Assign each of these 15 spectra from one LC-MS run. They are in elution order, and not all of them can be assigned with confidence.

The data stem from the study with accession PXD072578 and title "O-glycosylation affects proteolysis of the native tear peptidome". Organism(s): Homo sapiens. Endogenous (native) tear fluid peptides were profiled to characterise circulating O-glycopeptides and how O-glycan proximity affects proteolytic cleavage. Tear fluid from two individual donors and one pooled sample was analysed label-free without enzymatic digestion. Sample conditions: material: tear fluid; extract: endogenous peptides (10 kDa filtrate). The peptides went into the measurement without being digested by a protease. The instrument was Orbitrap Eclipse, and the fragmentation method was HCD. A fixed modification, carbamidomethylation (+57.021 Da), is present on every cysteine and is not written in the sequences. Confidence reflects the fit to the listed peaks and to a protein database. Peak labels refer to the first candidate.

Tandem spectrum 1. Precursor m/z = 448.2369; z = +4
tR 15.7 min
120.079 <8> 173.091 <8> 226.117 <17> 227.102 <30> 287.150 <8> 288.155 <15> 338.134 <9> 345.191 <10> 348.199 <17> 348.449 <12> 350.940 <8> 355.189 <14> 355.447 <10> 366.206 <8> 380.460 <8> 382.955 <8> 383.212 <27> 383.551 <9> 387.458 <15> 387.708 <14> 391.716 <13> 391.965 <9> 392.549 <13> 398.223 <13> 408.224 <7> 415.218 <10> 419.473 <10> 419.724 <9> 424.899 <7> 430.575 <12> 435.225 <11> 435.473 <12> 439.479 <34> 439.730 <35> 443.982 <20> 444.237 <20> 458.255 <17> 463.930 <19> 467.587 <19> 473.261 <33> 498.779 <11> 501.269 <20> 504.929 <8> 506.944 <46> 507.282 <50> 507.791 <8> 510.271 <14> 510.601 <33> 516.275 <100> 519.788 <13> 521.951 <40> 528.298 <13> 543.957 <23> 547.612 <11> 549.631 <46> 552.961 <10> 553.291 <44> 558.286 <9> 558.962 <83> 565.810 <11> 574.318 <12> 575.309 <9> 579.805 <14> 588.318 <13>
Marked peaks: {"348.199": "b(3)", "443.982": "precursor-NH3++++", "444.237": "y(4)", "501.269": "y(5)"}
Proposed peptide: AYIIEQAGGLATTGTQPV (low)

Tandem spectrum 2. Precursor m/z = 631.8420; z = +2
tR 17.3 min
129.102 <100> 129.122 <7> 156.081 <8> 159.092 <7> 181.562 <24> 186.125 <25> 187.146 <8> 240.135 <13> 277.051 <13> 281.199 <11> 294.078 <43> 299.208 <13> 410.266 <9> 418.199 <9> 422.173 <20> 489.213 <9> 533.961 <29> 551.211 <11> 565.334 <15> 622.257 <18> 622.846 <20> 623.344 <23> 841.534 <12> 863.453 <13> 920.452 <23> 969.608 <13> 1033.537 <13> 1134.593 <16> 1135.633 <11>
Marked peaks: {"294.078": "y(2)", "299.208": "internal LGK", "422.173": "y(3)", "489.213": "internal AEKC", "551.211": "y(4)", "565.334": "b(10)++", "622.257": "y(5)", "622.846": "precursor-H2O++", "623.344": "precursor-NH3++", "841.534": "b(8)", "920.452": "y(8)", "969.608": "b(9)", "1033.537": "y(9)", "1134.593": "y(10)"}
Proposed peptide: KTLGKIAEKCD (very high)
Precursor error: -0.5 ppm
Share of listed intensity explained: 46%

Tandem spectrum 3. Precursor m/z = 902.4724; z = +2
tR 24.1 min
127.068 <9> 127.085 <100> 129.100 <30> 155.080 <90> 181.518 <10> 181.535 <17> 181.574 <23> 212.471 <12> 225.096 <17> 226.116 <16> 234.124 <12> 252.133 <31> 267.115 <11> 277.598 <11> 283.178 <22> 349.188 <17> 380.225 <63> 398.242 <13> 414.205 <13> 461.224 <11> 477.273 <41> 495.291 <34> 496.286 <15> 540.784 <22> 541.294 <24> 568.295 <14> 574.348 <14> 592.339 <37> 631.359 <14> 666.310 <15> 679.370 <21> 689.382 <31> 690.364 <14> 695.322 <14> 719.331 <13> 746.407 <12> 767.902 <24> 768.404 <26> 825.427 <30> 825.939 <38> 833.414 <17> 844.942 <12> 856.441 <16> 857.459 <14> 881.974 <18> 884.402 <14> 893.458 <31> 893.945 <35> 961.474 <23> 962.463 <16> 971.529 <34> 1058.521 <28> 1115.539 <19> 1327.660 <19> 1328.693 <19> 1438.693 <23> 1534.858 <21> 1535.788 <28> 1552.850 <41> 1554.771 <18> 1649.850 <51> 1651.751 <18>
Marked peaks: {"127.085": "a(2)", "155.080": "b(2)", "226.116": "internal PQ", "234.124": "b(3)-H2O", "252.133": "b(3)", "349.188": "b(4)", "380.225": "y(4)-H2O", "398.242": "y(4)", "477.273": "internal PPPGK", "495.291": "y(5)", "592.339": "y(6)", "689.382": "y(7)", "746.407": "y(8)", "768.404": "y(16)-NH3++", "825.427": "y(17)++", "833.414": "b(9)", "844.942": "b(18)++", "857.459": "y(9)-NH3", "893.458": "precursor-H2O++", "893.945": "precursor-NH3++", "971.529": "y(10)", "1058.521": "b(11)", "1115.539": "b(12)", "1535.788": "y(16)-NH3", "1552.850": "y(16)", "1649.850": "y(17)"}
Proposed peptide: GPPPQGGNKPQGPPPPGKP (very high)
Precursor error: -6.9 ppm
Share of listed intensity explained: 58%

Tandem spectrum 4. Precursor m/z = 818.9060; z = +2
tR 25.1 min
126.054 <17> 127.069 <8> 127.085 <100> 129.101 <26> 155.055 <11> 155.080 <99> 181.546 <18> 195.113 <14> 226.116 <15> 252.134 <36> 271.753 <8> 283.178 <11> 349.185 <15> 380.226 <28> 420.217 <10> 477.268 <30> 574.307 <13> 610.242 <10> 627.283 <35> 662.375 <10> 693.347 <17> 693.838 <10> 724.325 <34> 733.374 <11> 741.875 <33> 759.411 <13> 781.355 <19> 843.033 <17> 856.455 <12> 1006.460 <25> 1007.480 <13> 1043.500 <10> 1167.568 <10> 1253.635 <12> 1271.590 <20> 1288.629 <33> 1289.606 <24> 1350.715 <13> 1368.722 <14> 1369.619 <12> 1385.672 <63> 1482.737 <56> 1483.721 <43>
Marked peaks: {"127.085": "a(2)", "155.080": "b(2)", "195.113": "internal PP", "252.134": "b(3)", "283.178": "internal PGK", "349.185": "b(4)", "380.226": "internal PPGK", "420.217": "b(9)-NH3++", "610.242": "y(6)-NH3", "627.283": "y(6)", "693.347": "y(14)++", "724.325": "y(7)", "741.875": "y(15)++", "781.355": "y(8)", "856.455": "b(9)", "1006.460": "y(10)", "1271.590": "y(13)-NH3", "1288.629": "y(13)", "1385.672": "y(14)", "1482.737": "y(15)"}
Proposed peptide: GPPPPGKPQGPPPQGDN (high)
Precursor error: -1.9 ppm
Share of listed intensity explained: 65%

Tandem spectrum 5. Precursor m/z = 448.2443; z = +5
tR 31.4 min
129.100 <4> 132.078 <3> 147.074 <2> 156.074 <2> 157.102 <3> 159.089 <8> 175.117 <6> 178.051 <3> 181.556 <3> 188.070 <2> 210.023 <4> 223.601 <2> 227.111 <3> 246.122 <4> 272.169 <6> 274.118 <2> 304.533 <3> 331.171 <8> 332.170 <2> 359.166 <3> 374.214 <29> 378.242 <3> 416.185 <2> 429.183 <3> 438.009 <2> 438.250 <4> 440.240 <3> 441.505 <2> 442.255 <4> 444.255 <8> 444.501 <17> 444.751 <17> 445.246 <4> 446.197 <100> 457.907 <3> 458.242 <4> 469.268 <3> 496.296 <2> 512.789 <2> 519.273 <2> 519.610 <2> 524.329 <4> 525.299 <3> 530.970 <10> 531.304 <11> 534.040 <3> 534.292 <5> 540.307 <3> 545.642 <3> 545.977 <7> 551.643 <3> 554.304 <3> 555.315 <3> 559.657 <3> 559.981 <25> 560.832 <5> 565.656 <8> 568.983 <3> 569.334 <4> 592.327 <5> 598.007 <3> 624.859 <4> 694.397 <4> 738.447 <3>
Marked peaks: {"147.074": "a(2)", "159.089": "imm W", "175.117": "y(1)", "223.601": "b(4)++", "272.169": "y(2)", "304.533": "y(7)+++", "331.171": "b(3)", "359.166": "internal SRD", "378.242": "y(6)++", "446.197": "b(4)", "524.329": "y(4)-NH3", "560.832": "y(9)-NH3++", "565.656": "y(13)+++", "569.334": "y(9)++", "598.007": "y(14)+++", "624.859": "y(10)-NH3++", "738.447": "y(6)-NH3"}
Proposed peptide: SSRDPSWRQPERTILRPR (high)
Precursor error: -3.8 ppm
Share of listed intensity explained: 42%

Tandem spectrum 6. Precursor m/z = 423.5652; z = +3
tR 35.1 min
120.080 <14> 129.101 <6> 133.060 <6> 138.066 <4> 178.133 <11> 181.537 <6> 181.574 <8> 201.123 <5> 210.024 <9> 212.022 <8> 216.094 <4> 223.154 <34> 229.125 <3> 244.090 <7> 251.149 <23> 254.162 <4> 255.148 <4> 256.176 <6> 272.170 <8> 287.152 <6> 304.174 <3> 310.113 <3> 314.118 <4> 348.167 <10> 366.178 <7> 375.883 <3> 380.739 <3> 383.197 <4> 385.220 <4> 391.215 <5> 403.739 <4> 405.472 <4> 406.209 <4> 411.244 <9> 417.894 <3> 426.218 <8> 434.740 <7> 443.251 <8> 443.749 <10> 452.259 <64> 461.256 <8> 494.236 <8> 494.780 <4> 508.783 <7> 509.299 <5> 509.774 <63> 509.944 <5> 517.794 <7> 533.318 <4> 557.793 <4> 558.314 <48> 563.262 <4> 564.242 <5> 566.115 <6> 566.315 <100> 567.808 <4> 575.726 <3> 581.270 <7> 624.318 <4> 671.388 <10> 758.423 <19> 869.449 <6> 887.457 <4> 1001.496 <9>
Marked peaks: {"201.123": "internal SL", "223.154": "a(2)", "251.149": "b(2)", "417.894": "precursor-NH3+++", "434.740": "b(9)-H2O++", "443.749": "b(9)++", "509.774": "y(11)++", "558.314": "b(5)", "566.315": "y(12)++", "758.423": "b(7)"}
Proposed peptide: HLIGHSLGAHVAG (high); alternatively HLDQSIFRRP (very low)
Precursor error: -3.8 ppm
Share of listed intensity explained: 45%

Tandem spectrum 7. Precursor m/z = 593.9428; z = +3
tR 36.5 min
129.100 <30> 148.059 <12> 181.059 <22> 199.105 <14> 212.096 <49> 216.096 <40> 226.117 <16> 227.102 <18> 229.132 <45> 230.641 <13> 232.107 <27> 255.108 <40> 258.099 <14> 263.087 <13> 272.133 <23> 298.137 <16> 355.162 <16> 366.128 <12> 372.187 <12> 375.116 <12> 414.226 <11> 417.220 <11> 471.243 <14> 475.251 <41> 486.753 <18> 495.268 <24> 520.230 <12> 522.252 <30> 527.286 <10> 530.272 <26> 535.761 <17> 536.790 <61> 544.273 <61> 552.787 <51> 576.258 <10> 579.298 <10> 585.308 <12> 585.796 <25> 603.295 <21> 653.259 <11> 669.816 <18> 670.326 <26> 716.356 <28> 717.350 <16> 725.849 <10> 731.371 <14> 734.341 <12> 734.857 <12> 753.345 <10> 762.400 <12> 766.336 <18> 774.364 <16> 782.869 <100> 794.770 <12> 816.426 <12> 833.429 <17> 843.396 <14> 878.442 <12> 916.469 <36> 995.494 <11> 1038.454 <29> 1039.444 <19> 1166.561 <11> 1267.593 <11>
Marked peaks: {"216.096": "b(2)", "272.133": "y(2)-NH3", "298.137": "internal PEA", "355.162": "internal QPE", "417.220": "y(3)", "471.243": "internal WQR", "603.295": "y(4)", "669.816": "y(10)++", "731.371": "y(5)", "734.341": "y(11)++", "774.364": "y(12)-NH3++", "782.869": "y(12)++", "878.442": "y(6)", "1038.454": "y(7)", "1166.561": "y(8)", "1267.593": "y(9)"}
Proposed peptide: SQPEATKCFQWQRN (very high)
Precursor error: -5.2 ppm
Share of listed intensity explained: 26%

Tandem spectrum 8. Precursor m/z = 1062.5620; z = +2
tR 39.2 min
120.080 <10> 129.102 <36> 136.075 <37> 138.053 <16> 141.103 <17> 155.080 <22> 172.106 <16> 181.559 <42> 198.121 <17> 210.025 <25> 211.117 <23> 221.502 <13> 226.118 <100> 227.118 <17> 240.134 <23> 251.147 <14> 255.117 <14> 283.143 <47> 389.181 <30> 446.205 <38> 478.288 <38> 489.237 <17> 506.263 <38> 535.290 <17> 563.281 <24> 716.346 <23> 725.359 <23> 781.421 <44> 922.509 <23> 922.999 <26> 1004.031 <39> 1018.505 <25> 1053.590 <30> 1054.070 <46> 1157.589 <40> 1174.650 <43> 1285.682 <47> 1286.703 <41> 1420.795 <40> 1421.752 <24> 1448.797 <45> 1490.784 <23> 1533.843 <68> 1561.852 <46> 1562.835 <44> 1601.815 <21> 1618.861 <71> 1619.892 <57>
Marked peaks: {"136.075": "imm Y", "211.117": "b(2)-NH3", "389.181": "internal PQY", "446.205": "internal GPQY", "478.288": "b(4)", "489.237": "y(4)-NH3", "506.263": "y(4)", "563.281": "y(5)", "781.421": "b(13)++", "922.509": "b(16)++", "1004.031": "b(17)++", "1054.070": "precursor-NH3++", "1157.589": "b(10)", "1285.682": "b(11)", "1533.843": "a(13)", "1561.852": "b(13)", "1601.815": "b(14)-NH3", "1618.861": "b(14)"}
Proposed peptide: ARLHGKTTYEKYLGPQYV (high)
Precursor error: -3.3 ppm
Share of listed intensity explained: 44%

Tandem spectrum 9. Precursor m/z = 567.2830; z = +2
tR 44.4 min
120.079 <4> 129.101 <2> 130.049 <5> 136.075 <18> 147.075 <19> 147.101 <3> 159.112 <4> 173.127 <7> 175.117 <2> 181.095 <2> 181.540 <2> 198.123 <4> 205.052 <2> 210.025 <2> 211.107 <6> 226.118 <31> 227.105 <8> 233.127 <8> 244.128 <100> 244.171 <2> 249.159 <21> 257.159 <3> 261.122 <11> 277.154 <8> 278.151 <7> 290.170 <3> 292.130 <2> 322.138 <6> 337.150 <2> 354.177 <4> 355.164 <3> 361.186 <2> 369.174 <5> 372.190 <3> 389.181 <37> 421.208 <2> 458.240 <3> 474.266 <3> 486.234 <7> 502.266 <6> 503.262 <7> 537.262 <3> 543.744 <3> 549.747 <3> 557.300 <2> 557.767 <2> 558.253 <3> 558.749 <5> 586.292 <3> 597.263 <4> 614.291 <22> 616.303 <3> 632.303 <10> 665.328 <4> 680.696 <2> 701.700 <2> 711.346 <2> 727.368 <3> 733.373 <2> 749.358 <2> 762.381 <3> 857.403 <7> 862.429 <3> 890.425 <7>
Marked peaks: {"130.049": "y(1)-NH3", "136.075": "imm Y", "147.075": "y(1)", "226.118": "y(2)-H2O", "227.105": "y(2)-NH3", "233.127": "internal YP-CO", "244.128": "y(2)", "249.159": "a(2)", "261.122": "internal YP", "277.154": "b(2)", "292.130": "internal YQ", "354.177": "y(3)-H2O", "355.164": "y(3)-NH3", "372.190": "y(3)", "389.181": "internal YPQ", "474.266": "a(4)", "486.234": "internal YPQP", "502.266": "b(4)", "614.291": "internal PQPYQ", "632.303": "y(5)", "711.346": "internal PQPYQP", "762.381": "b(6)", "857.403": "y(7)", "890.425": "b(7)"}
Proposed peptide: LYPQPYQPQ (very high)
Precursor error: -3.4 ppm
Share of listed intensity explained: 72%

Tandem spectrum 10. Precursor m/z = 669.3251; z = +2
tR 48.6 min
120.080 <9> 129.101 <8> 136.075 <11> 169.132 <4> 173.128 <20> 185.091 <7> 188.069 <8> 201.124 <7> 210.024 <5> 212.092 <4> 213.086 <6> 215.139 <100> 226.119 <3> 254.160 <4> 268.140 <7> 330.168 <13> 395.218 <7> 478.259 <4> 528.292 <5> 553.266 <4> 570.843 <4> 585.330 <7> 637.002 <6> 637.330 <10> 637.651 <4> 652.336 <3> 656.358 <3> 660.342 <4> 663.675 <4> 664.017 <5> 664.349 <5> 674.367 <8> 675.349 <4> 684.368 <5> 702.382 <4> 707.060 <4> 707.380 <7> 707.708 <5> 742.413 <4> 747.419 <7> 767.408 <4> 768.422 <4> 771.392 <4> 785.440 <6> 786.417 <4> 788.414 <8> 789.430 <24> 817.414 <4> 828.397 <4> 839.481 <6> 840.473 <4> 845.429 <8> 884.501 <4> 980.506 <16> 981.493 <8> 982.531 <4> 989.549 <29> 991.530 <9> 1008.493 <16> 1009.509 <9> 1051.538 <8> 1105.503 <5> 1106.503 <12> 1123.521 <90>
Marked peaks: {"120.080": "imm F", "136.075": "imm Y", "185.091": "internal DP-CO", "213.086": "internal DP", "215.139": "y(2)", "268.140": "b(2)-NH3", "330.168": "y(3)", "528.292": "b(4)-NH3", "656.358": "b(5)-H2O", "674.367": "b(5)", "788.414": "b(6)", "828.397": "b(7)-NH3", "845.429": "b(7)", "1008.493": "b(8)", "1105.503": "b(9)-H2O", "1106.503": "b(9)-NH3", "1123.521": "b(9)"}
Proposed peptide: QRIFENGYDPV (very high)
Precursor error: -4.1 ppm
Share of listed intensity explained: 50%

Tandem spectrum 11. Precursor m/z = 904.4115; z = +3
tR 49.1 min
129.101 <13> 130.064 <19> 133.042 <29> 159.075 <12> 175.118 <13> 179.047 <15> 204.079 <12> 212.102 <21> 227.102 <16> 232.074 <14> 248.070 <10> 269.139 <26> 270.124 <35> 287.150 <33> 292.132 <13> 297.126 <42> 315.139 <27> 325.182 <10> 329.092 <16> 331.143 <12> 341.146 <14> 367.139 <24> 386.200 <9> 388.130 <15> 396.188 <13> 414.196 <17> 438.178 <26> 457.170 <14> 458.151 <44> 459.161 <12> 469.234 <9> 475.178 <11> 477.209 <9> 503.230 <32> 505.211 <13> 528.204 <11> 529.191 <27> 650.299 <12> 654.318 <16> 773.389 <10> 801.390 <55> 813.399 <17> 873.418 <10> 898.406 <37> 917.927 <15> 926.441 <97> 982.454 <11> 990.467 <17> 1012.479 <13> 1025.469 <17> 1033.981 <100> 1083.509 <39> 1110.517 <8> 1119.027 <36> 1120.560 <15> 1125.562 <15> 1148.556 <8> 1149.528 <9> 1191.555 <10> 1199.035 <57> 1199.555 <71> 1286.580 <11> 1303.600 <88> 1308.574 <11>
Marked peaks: {"133.042": "imm C(cam)", "175.118": "y(1)", "204.079": "internal CA-CO", "227.102": "internal PE", "232.074": "internal CA", "287.150": "a(2)", "315.139": "b(2)", "331.143": "internal CAV", "386.200": "internal AVSQ", "457.170": "b(3)-H2O", "458.151": "b(3)-NH3", "475.178": "b(3)", "528.204": "b(4)-H2O", "529.191": "b(4)-NH3", "813.399": "y(12)++", "873.418": "y(6)-NH3", "898.406": "precursor-H2O+++", "917.927": "y(14)-NH3++", "926.441": "y(14)++", "990.467": "y(15)++", "1025.469": "y(16)-NH3++", "1033.981": "y(16)++", "1083.509": "y(17)++", "1110.517": "y(18)-NH3++", "1119.027": "y(18)++", "1148.556": "y(8)-NH3", "1199.035": "y(19)++", "1308.574": "y(9)-NH3"}
Proposed peptide: QWCAVSQPEATKCFQWQRNMR (high)
Precursor error: -6.9 ppm
Share of listed intensity explained: 50%

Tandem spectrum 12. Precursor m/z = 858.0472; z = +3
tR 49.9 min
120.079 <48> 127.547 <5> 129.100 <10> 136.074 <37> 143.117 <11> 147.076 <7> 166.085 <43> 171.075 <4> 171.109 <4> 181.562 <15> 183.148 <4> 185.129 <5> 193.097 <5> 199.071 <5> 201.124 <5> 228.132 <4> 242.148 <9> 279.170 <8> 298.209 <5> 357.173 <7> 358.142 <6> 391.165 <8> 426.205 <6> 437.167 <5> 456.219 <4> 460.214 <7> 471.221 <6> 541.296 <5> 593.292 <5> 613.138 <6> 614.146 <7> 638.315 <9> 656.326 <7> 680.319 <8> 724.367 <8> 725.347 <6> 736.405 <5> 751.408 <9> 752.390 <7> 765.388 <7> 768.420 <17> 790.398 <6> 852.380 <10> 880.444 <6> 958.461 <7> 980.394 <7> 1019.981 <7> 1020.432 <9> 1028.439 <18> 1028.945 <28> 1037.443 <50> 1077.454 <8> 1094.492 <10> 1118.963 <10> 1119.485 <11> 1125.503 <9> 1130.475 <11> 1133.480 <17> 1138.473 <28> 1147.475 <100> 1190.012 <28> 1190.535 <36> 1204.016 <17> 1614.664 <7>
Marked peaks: {"120.079": "imm F", "136.074": "imm Y", "166.085": "y(1)", "199.071": "b(2)-H2O", "279.170": "y(2)", "437.167": "b(4)", "460.214": "internal DRST", "471.221": "y(8)-NH3++", "852.380": "precursor-NH3+++", "958.461": "y(8)", "1028.439": "b(19)-H2O++", "1028.945": "b(19)-NH3++", "1037.443": "b(19)++", "1077.454": "b(10)-NH3", "1094.492": "b(10)", "1118.963": "b(20)++", "1138.473": "b(21)-H2O++", "1147.475": "b(21)++", "1204.016": "b(22)++", "1614.664": "b(15)"}
Proposed peptide: ESGYNTRATNYNAGDRSTDYGIF (high)
Precursor error: -2.5 ppm
Share of listed intensity explained: 55%

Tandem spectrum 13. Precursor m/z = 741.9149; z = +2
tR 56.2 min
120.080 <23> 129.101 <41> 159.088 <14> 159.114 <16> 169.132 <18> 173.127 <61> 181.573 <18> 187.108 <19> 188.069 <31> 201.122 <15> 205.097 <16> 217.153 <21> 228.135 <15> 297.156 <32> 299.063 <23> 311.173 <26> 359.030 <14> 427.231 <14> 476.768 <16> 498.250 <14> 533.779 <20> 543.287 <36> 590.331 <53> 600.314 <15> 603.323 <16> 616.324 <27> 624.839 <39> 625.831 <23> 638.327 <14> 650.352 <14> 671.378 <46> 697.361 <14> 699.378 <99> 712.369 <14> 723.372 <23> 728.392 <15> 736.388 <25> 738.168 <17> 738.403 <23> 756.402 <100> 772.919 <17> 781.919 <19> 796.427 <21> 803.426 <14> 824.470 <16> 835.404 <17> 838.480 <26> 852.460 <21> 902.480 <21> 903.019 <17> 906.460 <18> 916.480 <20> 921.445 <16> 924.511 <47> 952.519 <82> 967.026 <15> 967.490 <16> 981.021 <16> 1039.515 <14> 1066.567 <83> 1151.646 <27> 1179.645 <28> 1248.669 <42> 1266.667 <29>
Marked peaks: {"159.114": "internal SV-CO", "173.127": "internal LS-CO", "187.108": "internal SV", "201.122": "internal LS", "217.153": "y(2)", "228.135": "internal NI", "311.173": "internal PVN", "427.231": "b(9)++", "476.768": "b(10)++", "533.779": "b(11)++", "543.287": "b(5)", "590.331": "b(12)++", "600.314": "b(6)", "624.839": "b(13)-H2O++", "671.378": "a(7)", "699.378": "b(7)", "738.403": "b(8)-H2O", "756.402": "b(8)", "952.519": "b(10)", "1066.567": "b(11)", "1151.646": "a(12)", "1179.645": "b(12)", "1248.669": "b(13)-H2O", "1266.667": "b(13)"}
Proposed peptide: RLSGEGVGPVNISVV (very high)
Precursor error: -3.3 ppm
Share of listed intensity explained: 54%

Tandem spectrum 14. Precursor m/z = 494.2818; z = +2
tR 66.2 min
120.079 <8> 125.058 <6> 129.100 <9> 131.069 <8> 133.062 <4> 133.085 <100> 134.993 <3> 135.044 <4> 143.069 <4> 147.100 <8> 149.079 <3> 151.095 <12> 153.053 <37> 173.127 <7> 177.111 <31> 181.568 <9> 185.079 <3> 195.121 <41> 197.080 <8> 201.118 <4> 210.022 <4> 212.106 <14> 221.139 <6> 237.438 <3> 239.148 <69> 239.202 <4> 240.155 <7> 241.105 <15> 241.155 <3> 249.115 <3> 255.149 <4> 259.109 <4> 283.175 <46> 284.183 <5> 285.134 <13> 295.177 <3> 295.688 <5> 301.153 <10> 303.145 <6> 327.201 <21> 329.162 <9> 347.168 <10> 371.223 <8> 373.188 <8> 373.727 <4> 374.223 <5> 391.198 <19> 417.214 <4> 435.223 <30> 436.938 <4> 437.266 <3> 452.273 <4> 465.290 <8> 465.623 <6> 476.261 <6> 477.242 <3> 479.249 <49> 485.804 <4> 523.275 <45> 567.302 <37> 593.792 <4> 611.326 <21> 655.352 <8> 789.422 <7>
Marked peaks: no assignments
Proposed peptide: none found

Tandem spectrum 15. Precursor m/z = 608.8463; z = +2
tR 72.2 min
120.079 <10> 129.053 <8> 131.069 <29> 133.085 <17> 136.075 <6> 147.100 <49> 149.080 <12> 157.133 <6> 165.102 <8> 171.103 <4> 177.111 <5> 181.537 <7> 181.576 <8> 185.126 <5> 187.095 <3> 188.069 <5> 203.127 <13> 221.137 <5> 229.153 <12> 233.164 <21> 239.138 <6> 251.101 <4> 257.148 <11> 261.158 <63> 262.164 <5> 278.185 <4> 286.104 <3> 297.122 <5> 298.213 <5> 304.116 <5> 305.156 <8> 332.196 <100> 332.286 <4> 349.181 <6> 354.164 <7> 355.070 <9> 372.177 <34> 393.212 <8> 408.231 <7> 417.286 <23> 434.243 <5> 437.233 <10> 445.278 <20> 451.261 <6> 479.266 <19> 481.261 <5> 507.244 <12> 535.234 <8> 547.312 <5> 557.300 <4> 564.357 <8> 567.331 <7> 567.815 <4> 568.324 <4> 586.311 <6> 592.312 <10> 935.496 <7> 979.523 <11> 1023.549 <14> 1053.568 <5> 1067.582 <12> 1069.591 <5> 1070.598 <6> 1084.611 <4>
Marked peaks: no assignments
Proposed peptide: unknown